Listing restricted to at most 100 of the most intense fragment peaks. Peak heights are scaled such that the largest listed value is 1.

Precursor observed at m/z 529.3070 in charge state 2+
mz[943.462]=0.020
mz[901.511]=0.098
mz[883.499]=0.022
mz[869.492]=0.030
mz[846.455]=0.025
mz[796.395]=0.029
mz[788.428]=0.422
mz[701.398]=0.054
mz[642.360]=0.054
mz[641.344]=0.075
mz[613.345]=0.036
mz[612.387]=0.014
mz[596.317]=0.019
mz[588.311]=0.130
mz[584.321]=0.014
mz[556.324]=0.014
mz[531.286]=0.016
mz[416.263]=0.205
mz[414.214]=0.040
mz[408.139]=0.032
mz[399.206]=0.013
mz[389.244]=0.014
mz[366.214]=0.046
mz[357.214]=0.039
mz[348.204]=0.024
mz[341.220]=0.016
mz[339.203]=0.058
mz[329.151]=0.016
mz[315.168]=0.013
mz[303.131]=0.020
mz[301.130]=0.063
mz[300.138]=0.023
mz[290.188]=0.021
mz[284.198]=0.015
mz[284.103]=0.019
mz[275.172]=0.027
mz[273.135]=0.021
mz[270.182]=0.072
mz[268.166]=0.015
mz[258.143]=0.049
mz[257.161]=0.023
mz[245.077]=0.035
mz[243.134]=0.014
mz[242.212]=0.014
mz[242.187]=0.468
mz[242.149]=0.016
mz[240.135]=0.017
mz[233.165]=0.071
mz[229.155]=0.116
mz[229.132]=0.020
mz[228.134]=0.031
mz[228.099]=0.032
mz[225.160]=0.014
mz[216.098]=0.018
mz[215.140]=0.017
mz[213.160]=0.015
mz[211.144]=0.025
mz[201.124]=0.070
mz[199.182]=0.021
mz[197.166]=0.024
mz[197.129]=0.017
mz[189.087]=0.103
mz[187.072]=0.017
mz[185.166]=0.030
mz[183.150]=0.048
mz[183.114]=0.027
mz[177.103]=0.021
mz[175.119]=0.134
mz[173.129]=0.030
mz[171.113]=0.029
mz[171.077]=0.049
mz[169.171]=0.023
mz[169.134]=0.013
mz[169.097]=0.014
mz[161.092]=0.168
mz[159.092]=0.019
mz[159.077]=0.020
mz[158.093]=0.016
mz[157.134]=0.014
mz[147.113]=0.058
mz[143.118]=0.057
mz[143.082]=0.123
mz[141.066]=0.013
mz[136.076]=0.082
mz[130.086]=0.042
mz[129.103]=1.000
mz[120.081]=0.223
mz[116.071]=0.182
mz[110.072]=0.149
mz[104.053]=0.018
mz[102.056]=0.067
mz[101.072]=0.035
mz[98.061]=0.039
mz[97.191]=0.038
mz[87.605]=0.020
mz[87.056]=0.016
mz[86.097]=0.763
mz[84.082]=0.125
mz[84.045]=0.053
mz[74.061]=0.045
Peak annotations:
y(1) +R: 175.119
y(4) +GIA: 416.263
y(5) +D: 531.286
y(6) +G: 588.311
y(7) +I: 701.398
y(8) +S: 788.428
y(9) +L: 901.511
b(2) +[Carbamidomethyl]-VL: 270.182
b(3) +S: 357.214
b(9): 883.499
y(1)-NH3: 158.093
y(2)-NH3: 229.132
b(3)-H2O: 339.203
a(1): 129.103
a(2): 242.187
int(IG-CO): 143.118
int(IG): 171.113
int(LS-CO): 173.129
int(LS-H2O): 183.114
int(LS): 201.124
int(SIG-H2O): 240.135
int(GIA): 242.149
int(SIG): 258.143
imm. L/I: 86.097
Top candidate: [Carbamidomethyl]-VLSIGDGIAR
ID confidence: probable
PTMs: carbamidomethylation on the N-terminus | Precursor error: +6.3 ppm | Backbone bonds with an ion: 7 of 9 | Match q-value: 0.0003

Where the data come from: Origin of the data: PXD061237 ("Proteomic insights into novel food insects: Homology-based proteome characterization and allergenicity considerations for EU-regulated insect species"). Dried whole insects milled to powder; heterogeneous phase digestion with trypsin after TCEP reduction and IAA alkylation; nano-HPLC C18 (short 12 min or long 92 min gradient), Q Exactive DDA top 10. Sample conditions: material: dried whole insect powder. Digestion: trypsin. Spectra from Q Exactive HF.